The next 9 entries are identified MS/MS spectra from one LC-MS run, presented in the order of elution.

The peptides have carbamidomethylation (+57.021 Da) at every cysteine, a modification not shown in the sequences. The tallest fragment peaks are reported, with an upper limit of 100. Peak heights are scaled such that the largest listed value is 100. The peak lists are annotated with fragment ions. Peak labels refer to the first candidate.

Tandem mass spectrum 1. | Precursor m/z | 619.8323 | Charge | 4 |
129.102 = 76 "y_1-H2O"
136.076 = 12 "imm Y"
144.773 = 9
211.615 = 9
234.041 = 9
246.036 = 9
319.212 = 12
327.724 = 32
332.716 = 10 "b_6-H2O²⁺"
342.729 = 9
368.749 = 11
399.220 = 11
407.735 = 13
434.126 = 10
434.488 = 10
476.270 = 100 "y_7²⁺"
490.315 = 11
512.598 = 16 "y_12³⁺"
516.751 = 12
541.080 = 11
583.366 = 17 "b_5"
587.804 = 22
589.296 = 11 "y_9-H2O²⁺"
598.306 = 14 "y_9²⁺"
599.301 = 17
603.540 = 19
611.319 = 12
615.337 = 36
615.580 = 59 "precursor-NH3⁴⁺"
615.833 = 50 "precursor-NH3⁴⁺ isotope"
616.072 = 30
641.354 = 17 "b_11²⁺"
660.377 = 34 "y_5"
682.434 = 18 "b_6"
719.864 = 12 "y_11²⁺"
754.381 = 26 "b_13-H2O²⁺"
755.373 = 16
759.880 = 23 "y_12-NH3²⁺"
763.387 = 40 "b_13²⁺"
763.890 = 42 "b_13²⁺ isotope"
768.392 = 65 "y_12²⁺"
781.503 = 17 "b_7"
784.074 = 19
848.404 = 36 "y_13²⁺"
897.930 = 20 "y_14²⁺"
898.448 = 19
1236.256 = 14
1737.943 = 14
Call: QRKAVVVCPKDEDYKQRTQK (strong)
Mods: only the fixed ones; Error: -0.6 ppm; Explained intensity: 64%; Backbone bonds with an ion: 8 of 19

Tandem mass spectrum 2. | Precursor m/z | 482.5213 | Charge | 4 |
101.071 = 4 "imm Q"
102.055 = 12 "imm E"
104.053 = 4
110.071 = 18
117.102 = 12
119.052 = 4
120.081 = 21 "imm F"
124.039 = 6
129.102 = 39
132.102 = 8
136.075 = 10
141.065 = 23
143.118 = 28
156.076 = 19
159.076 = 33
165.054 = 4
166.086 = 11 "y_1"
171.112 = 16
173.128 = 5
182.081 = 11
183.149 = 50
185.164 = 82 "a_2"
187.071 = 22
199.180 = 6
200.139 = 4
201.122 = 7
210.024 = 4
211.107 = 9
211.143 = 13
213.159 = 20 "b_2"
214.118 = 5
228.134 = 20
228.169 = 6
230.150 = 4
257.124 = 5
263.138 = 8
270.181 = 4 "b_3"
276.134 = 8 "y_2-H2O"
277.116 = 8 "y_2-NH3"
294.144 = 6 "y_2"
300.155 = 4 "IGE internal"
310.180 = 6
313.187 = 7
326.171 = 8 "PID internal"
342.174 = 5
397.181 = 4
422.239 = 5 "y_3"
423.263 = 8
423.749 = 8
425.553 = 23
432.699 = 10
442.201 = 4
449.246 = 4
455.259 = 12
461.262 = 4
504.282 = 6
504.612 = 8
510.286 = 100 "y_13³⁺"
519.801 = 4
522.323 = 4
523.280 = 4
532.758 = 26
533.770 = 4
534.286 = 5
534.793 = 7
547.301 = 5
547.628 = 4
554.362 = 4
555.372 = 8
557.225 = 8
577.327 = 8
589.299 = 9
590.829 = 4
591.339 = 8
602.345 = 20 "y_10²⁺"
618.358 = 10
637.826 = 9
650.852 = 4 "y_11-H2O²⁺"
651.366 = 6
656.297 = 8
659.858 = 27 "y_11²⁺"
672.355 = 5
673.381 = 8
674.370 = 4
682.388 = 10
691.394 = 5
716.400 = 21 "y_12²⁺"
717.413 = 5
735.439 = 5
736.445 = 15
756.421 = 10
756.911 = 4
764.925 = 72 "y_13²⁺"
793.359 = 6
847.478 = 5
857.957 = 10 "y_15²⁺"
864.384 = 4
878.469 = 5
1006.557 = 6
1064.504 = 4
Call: VIGEPIDERGPIKTKQF (very strong)
Mods: none; Error: -0.7 ppm; Explained intensity: 37%; Backbone bonds with an ion: 9 of 16

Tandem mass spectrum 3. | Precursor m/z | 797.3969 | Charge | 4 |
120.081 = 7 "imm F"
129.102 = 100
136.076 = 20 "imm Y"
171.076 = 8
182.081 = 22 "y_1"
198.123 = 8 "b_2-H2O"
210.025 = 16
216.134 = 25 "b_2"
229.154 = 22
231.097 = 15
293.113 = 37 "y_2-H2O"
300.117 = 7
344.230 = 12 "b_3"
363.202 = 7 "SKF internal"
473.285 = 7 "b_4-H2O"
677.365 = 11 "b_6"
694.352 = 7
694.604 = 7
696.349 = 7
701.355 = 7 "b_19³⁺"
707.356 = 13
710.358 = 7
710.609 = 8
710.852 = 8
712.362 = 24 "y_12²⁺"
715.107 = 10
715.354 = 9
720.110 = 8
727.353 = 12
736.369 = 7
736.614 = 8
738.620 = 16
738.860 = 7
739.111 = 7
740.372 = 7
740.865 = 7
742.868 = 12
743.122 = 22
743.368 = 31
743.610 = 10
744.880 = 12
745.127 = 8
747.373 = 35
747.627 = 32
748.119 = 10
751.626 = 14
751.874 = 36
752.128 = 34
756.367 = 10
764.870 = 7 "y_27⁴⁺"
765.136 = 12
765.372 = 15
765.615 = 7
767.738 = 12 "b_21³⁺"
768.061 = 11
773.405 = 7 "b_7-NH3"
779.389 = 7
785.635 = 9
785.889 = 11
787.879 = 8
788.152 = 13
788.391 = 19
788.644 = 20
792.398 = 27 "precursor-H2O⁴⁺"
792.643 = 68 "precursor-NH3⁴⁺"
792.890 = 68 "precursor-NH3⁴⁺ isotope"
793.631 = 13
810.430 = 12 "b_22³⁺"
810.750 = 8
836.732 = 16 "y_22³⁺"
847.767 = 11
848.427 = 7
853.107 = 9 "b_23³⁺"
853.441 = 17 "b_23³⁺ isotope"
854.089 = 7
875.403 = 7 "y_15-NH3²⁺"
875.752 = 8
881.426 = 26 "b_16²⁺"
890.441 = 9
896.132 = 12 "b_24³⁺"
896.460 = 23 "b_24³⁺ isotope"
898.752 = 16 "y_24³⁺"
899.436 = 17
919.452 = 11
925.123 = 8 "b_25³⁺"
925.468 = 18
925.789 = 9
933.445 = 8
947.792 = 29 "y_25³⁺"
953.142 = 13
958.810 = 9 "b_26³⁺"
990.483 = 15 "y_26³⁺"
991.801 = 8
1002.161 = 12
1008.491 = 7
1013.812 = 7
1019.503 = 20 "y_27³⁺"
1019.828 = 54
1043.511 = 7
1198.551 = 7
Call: KSKFADLSEAANRNNDALRQAKQESTEY at M+2 (strong)
Mods: none; Explained intensity: 38%; Backbone bonds with an ion: 14 of 27

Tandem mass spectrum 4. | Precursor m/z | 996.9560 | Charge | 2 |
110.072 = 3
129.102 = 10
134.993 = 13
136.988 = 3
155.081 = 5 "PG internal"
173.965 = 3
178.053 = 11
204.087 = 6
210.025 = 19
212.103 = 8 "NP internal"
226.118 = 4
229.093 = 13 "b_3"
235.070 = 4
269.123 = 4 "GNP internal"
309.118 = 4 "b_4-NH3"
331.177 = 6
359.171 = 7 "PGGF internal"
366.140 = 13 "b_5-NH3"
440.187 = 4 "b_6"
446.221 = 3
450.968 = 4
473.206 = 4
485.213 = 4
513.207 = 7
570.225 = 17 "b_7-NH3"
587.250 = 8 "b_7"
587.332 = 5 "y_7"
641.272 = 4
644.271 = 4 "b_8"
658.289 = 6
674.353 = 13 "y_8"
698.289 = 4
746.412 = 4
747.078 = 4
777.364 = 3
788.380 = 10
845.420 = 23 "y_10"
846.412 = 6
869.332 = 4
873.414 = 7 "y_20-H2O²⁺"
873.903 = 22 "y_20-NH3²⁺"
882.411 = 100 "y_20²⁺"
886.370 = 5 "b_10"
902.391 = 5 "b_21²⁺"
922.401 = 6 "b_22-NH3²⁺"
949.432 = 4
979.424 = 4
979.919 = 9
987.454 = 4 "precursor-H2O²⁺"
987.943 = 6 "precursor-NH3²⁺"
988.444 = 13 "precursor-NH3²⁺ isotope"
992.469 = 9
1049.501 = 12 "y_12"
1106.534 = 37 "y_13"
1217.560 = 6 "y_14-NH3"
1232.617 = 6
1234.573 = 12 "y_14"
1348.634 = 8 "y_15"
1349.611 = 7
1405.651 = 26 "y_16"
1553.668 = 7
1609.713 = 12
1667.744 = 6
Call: GGNPGGFGNQGGFGNSRGGGAGL at M+1 (very strong)
Mods: none; Explained intensity: 65%; Backbone bonds with an ion: 11 of 22

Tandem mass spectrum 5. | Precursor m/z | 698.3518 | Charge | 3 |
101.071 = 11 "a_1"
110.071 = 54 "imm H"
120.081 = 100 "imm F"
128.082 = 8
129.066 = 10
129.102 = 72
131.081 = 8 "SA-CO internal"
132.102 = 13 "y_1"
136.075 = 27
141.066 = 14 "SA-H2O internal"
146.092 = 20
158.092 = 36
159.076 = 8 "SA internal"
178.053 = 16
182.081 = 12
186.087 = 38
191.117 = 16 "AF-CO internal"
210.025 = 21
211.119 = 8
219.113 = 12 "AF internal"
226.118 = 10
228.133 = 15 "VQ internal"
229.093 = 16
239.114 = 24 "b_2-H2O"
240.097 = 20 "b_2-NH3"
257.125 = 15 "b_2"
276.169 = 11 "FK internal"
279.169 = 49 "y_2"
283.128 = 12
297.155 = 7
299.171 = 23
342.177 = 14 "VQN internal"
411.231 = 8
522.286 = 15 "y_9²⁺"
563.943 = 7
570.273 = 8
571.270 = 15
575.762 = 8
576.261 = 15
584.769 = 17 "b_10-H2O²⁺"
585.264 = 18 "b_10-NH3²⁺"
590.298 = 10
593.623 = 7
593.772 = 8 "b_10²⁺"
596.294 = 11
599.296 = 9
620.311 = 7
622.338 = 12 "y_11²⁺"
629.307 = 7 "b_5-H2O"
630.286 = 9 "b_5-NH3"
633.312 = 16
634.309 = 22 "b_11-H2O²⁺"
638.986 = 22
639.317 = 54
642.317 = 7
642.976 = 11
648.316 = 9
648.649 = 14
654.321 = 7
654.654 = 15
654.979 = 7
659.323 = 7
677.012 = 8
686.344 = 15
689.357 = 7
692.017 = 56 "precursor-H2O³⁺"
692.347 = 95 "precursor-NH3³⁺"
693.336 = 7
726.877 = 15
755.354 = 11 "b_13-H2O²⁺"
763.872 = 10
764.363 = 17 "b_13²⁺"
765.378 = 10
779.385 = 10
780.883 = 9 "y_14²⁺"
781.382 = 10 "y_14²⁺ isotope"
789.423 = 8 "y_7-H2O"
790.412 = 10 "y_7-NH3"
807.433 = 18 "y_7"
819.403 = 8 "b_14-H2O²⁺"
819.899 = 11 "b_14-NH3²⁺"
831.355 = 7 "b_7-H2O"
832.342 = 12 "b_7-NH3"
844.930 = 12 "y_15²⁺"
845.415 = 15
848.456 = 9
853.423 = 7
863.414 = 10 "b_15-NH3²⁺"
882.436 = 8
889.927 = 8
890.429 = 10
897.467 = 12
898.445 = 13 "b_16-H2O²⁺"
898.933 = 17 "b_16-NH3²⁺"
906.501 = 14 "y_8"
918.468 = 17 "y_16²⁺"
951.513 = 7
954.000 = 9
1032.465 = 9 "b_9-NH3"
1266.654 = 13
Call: QQFKDSDLSHVQNKSAFL at M+1 (very strong)
Mods: none; Explained intensity: 52%; Backbone bonds with an ion: 10 of 17

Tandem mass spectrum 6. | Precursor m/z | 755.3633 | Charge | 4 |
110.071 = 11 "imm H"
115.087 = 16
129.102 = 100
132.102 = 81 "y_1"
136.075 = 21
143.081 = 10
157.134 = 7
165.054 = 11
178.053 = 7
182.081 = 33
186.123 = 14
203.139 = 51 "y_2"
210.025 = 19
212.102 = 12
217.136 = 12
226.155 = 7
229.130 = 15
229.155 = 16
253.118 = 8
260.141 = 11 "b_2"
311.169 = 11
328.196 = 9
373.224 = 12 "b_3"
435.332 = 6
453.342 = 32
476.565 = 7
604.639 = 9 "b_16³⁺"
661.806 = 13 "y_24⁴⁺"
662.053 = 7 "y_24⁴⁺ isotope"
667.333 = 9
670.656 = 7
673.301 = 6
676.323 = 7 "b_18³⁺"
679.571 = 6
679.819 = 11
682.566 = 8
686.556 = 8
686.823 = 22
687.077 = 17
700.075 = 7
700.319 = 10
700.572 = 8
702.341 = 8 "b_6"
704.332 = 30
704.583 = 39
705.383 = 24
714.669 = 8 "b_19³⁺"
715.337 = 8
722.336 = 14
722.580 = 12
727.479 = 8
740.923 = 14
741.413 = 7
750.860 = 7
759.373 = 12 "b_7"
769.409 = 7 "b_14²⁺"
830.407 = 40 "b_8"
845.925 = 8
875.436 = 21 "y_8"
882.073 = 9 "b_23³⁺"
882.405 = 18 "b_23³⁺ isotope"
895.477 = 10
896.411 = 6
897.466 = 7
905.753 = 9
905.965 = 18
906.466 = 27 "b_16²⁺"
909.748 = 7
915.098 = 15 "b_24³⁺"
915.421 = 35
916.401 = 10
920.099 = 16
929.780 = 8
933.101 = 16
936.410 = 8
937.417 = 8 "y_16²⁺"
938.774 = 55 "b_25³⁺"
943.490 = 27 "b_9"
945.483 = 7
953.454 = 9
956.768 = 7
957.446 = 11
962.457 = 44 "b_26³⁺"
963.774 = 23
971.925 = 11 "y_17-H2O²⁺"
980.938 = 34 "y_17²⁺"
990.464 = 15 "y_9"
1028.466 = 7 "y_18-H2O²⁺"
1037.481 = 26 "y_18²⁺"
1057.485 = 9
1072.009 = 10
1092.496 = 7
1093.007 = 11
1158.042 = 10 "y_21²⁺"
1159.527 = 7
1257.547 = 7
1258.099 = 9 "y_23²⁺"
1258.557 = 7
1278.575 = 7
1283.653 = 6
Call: KMIEEAGAIISTRHCNSQN[Deamidated]GERCVAAL at M+2 (strong)
Mods: deamidation on N19; Explained intensity: 39%; Backbone bonds with an ion: 17 of 26

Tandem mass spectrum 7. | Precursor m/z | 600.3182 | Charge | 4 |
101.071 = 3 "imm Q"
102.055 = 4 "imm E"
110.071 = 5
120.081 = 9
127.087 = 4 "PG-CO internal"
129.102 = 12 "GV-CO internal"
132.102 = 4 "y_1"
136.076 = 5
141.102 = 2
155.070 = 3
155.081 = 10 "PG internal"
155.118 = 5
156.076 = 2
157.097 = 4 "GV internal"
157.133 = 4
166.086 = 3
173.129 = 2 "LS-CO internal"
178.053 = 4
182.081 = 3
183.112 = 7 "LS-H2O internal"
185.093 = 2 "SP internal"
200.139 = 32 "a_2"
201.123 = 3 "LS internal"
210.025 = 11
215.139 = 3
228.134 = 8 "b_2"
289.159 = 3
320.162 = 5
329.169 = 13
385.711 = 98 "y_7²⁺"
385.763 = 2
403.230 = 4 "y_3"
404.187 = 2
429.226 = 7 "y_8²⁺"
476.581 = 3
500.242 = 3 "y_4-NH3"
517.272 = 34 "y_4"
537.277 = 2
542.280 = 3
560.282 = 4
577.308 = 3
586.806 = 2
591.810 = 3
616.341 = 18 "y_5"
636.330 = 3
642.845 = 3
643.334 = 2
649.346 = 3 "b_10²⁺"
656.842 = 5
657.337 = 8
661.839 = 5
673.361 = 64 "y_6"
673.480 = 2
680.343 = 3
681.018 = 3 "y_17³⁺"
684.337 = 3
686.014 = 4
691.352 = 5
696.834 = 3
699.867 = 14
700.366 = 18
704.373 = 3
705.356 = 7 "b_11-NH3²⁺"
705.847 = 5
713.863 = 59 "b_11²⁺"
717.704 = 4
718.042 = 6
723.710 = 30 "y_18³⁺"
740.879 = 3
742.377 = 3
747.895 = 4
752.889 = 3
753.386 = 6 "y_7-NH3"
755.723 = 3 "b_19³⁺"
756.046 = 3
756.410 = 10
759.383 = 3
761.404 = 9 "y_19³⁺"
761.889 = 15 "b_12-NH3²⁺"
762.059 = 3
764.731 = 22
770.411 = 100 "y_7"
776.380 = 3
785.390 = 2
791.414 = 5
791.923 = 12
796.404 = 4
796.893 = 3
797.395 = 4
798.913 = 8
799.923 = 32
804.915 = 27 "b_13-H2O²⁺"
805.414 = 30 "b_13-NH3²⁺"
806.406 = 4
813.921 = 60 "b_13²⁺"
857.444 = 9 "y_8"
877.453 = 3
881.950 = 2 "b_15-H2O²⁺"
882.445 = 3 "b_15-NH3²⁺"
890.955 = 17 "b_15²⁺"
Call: NLQNIRLRECELSPGVNRDL at M+2 (very strong)
Mods: only the fixed ones; Explained intensity: 68%; Backbone bonds with an ion: 12 of 19

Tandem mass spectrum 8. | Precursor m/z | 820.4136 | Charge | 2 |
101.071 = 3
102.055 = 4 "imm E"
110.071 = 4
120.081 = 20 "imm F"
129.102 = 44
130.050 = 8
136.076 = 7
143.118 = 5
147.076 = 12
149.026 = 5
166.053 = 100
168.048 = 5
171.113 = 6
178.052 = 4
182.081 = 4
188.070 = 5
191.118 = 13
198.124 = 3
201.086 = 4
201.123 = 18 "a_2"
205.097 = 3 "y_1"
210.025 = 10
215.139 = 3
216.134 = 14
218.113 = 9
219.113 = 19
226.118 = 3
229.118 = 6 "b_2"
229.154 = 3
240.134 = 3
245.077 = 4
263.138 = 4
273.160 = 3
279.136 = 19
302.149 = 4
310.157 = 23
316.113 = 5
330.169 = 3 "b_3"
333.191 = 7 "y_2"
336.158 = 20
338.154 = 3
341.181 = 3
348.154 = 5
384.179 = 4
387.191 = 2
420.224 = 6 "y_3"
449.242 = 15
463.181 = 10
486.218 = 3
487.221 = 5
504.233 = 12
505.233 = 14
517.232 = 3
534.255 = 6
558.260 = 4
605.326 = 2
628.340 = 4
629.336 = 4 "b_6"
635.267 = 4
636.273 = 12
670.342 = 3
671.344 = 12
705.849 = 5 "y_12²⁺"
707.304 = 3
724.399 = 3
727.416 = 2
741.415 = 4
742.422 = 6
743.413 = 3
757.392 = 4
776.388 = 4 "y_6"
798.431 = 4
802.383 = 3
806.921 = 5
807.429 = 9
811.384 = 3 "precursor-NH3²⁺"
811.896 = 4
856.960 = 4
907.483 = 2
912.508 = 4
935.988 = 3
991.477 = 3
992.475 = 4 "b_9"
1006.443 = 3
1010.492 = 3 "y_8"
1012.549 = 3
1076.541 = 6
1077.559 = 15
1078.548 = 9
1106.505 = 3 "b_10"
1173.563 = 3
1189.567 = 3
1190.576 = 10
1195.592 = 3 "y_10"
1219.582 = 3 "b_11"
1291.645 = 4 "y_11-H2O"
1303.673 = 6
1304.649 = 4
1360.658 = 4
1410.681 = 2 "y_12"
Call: DITNGKSFENISKW at M+1 (strong)
Mods: none; Explained intensity: 14%; Backbone bonds with an ion: 10 of 13

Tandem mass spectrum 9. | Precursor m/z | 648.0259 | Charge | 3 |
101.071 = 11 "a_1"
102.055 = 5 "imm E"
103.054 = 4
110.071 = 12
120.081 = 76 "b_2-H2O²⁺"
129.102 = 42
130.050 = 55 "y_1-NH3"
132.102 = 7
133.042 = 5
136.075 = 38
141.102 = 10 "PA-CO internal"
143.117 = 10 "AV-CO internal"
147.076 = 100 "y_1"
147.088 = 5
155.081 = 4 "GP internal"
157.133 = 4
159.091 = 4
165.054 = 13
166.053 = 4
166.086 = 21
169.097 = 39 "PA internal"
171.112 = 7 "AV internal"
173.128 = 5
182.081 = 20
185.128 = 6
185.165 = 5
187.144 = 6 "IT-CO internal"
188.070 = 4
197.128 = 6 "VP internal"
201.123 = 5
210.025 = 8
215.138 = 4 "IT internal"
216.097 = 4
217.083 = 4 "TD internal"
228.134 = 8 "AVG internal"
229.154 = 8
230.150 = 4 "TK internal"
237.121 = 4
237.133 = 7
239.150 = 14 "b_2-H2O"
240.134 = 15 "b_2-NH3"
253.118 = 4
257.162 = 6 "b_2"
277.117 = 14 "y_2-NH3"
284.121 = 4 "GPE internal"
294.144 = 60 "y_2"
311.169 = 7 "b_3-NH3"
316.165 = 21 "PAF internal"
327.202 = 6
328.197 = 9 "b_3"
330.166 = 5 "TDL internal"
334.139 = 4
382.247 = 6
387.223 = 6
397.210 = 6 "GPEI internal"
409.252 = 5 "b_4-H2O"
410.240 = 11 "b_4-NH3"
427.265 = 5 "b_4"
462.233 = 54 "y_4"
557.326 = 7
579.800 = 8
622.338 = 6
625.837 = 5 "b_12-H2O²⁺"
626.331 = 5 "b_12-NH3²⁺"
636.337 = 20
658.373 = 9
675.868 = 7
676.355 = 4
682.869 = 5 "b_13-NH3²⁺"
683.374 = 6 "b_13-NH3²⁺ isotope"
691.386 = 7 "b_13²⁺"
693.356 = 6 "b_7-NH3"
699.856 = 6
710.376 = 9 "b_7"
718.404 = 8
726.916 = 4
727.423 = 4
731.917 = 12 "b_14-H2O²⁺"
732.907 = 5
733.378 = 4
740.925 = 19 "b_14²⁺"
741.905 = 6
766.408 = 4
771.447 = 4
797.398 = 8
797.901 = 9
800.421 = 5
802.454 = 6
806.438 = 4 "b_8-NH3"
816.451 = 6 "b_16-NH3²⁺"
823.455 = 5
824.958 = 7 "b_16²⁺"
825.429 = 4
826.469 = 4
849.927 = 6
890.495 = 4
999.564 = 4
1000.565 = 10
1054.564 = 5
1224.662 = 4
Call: QKAVGPEITKTDLVPAFQ (very strong)
Mods: none; Error: -0.6 ppm; Explained intensity: 61%; Backbone bonds with an ion: 8 of 17

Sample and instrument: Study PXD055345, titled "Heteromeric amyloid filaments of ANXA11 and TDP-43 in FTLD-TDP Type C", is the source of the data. Organism of origin: Homo sapiens. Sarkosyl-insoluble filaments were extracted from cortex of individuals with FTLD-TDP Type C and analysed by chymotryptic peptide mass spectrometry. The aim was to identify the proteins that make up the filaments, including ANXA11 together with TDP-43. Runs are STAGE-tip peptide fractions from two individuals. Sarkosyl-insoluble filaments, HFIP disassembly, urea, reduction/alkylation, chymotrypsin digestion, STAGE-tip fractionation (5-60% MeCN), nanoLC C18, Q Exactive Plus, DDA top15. The sample: material: prefrontal cortex, sarkosyl-insoluble filament extract; clinical group: FTLD-TDP type C; extract: sarkosyl-insoluble, chymotrypsin digest; fraction: 4. Cleaved with chymotrypsin. Which instrument and fragmentation? Q Exactive Plus and HCD.